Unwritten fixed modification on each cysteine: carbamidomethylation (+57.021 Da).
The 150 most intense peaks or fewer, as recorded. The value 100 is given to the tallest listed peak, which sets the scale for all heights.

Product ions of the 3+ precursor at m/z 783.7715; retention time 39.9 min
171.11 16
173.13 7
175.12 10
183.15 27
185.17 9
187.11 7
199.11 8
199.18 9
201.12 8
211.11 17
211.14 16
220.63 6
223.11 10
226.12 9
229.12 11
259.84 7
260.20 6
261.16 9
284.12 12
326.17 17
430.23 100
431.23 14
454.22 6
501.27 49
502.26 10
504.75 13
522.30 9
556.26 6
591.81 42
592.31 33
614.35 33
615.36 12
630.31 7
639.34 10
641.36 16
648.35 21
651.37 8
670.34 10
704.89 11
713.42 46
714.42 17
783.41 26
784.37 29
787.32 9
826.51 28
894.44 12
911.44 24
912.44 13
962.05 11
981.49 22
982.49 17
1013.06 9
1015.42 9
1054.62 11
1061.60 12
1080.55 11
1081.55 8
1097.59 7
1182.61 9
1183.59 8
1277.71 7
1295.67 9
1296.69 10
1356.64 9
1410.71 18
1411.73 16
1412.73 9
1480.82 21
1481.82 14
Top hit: [+42.0106]-SVPTLSNKPETVDLLVLAPGEK (high, 99%)
Monoisotopic mass: 2348.2839 Da | Precursor neutral mass: 2348.293 Da | Order not shown by the fragments: S1-V2, L5-K8, P9-V12, P19-K22
Explained peaks: 171.11 = PT-28 internal, 199.11 = PT internal, 201.12 = a2, 211.11 = b2-18, 226.12 = APG internal, 229.12 = b2, 284.12 = PGE internal, 326.17 = b3, 430.23 = y4, 431.23 = y4 M+1, 501.27 = y5, 522.30 = b5-18, 614.35 = y6, 615.36 = y6 M+1, 639.34 = b12-18^2+, 648.35 = b12^2+, 713.42 = y7, 714.42 = y7 M+1, 826.51 = y8, 962.05 = y18^2+, 1054.62 = y10, 1295.67 = b12, 1410.71 = b13, 1480.82 = y14, 1481.82 = y14 M+1

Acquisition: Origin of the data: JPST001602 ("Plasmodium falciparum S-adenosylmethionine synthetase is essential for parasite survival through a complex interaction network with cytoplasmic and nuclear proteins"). Recorded for this sample: organism: Plasmodium falciparum; strain: NF54; extract: streptavidin pull-down of biotinylated proteins; method: nanoLC-MS/MS Orbitrap Exploris 480 DDA positive mode. The digest was prepared with trypsin. The method of fragmentation was HCD.